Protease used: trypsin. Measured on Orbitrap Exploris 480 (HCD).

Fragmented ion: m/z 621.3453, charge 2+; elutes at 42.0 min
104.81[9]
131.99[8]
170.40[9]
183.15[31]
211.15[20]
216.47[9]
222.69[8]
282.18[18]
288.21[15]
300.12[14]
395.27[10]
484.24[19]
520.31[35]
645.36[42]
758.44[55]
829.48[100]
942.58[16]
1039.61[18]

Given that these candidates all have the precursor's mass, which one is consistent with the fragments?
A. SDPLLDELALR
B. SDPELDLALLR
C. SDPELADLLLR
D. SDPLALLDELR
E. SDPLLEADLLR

Answer D: SDPLALLDELR. Count the b and y ions that match: 5 for A, 4 for B, 4 for C, 8 for D and 5 for E.

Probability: 99%
Peaks accounted for: int. PL-CO (183.15); int. PL (211.15); int. PLA (282.18); y2 (288.21); b3 (300.12); int. PLAL (395.27); b5 (484.24); y9++ (520.31); y5 (645.36); y6 (758.44); y7 (829.48); y9 (1039.61)